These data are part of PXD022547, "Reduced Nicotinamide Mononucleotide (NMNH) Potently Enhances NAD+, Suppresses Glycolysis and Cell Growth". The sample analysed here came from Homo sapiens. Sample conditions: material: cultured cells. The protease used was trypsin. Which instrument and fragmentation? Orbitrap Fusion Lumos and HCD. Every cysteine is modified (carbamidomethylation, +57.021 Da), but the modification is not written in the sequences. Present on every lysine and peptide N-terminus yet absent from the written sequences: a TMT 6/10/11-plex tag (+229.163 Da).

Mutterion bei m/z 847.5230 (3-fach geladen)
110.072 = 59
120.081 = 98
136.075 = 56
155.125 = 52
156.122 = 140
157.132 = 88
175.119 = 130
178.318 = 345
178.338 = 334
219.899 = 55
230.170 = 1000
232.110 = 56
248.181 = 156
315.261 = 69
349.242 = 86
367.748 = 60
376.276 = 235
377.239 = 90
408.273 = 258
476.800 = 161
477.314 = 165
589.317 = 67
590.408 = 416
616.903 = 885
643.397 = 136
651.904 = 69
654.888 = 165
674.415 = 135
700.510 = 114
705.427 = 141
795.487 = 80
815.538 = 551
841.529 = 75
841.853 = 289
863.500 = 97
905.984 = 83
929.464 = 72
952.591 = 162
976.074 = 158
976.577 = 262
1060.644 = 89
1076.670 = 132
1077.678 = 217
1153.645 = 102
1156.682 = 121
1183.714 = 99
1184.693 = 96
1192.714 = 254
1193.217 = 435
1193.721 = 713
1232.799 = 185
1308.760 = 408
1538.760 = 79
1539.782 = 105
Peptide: IKDHIQN[+0.9840]GKLDLTK
Conf.: very high
Could also be: none
Formula: C103[13C]16H202N24[15N]4O31
Precursor mass error: -1.5 ppm
Intensity explained: 62%
Source protein: Nucleolar RNA helicase 2 (DDX21, Q9NR30)
Organism: Homo sapiens
Measured neutral mass: 2539.547 Da
Order not shown by the fragments: I1-K2, I5-Q6, G8-L10, L12-T13
Fragment annotation:
- 110.072: H immonium
- 230.170: tag ion
- 315.261: a1
- 376.276: y1
- 408.273: b3 2+
- 476.800: b4 2+
- 590.408: y3
- 616.903: y7 2+
- 643.397: int N[+0.9840]GKL
- 654.888: b7 2+
- 674.415: y8 2+
- 700.510: b2
- 705.427: y4
- 815.538: b3
- 841.529: precursor-H2O 3+
- 841.853: precursor-NH3 3+
- 863.500: y11 2+
- 952.591: b4
- 976.074: b11 2+
- 976.577: b11 2+ isotope
- 1193.721: b6
- 1232.799: y7
- 1308.760: b7